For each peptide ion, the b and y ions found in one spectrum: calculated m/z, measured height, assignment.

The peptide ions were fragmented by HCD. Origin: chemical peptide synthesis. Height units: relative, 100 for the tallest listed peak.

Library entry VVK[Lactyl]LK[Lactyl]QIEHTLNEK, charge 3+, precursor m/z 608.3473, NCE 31
147.113	44 y1
199.144	65 b2
276.155	11 y2
302.669	1 y5^2+
356.734	1 b5^2+
371.198	13 y6^2+
390.198	23 y3
399.260	41 b3
420.763	1 b6^2+
435.719	4 y7^2+
503.282	18 y4
512.344	2 b4
604.330	41 y5
610.356	3 b9^2+
656.349	73 y10^2+
712.460	6 b5
712.891	59 y11^2+
741.389	34 y6
774.443	1 b12^2+
812.949	100 y12^2+
862.483	28 y13^2+
870.432	33 y7
953.603	1 b7
983.516	18 y8
1082.646	1 b8
1111.574	30 y9
1311.690	21 y10
1424.774	3 y11

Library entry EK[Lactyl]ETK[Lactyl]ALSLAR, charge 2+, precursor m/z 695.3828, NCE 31
175.119	20 y1
246.156	25 y2
330.166	37 b2
359.240	18 y3
415.758	5 y7^2+
416.208	1 b6^2+
446.272	71 y4
459.209	14 b3
466.282	7 y8^2+
530.803	1 y9^2+
559.356	55 y5
560.256	3 b4
608.327	1 b10^2+
630.393	100 y6
630.862	4 y10^2+
760.372	2 b5
830.509	44 y7
831.409	2 b6
931.557	64 y8
944.494	1 b7
1031.526	1 b8
1060.600	81 y9
1144.610	1 b9
1215.647	1 b10

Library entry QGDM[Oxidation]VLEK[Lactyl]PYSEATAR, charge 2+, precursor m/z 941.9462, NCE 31
175.119	14 y1
246.156	4 y2
301.114	3 b3
347.204	4 y3
418.241	6 y4
448.150	10 b4
547.218	4 b5
547.283	5 y5
634.315	11 y6
660.302	4 b6
733.329	1 b12^2+
789.345	2 b7
797.379	6 y7
849.406	1 y14^2+
894.432	100 y8
989.461	3 b8
1086.514	1 b9
1094.548	25 y9
1223.590	45 y10
1336.674	37 y11
1435.743	1 y12
1754.827	1 y15

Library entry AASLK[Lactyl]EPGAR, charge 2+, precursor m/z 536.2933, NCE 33
143.081	18 b2
175.119	7 y1
230.114	21 b3
246.156	1 y2
272.160	2 b5^2+
303.178	4 y3
336.682	1 b6^2+
343.198	4 b4
365.198	13 y6^2+
385.208	1 b7^2+
400.230	98 y4
421.740	10 y7^2+
465.256	4 y8^2+
500.775	1 y9^2+
529.273	61 y5
543.314	2 b5
672.356	1 b6
729.389	100 y6
842.473	24 y7
929.505	45 y8
1000.542	2 y9